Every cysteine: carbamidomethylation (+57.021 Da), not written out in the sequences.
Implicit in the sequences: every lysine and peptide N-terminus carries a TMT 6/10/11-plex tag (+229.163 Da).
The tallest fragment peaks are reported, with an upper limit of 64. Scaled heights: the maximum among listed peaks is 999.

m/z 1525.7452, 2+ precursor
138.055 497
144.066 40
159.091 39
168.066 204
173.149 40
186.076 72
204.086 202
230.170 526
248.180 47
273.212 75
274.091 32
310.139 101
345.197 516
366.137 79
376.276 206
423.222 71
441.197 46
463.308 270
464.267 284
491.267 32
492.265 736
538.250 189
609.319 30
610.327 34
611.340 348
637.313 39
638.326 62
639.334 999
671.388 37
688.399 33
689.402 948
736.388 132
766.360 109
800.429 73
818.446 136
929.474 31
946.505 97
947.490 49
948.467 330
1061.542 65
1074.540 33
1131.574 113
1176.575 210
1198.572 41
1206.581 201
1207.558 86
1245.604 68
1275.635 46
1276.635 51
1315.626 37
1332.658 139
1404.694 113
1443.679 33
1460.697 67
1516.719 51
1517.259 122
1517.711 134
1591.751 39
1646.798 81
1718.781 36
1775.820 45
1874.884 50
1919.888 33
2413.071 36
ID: DFFPPDIDVEWQSNGQQEPESK (secure)
PTMs: only the fixed ones | Calculated monoisotopic mass: 3049.4711 Da | Mass error: +1.6 ppm | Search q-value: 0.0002 | Neutral mass: 3049.476 Da | Order not fixed by the main ion series: P5-D6, W11-Q12, S13-N14, G15-Q16, P19-E20
Identified fragments: y1 376.276; y2 463.308; y4 689.402; y5 818.446; y6 946.505; y8 1131.574; y10 1332.658; y12 1646.798; y13 1775.820; y19 2+ 1206.581; b1 345.197; b2 492.265; b3 639.334; b4 736.388; b6 948.467; b7 1061.542; b8 1176.575; b9 1275.635; b10 1404.694; b14 1919.888; y4-H2O 671.388; y5-H2O 800.429; y6-NH3 929.474; y10-NH3 1315.626; y11-NH3 1443.679; a2 464.267; a3 611.340; PPD internal 310.139; PPDI internal 423.222; PDID internal 441.197; PPDID internal 538.250; imm(W) 159.091; cleaved tag 230.170; b9 M+1 1276.635

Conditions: Sample origin: Canis lupus. Sample details: material: serum. The protease here was trypsin. The experiment used Q Exactive as its mass spectrometer.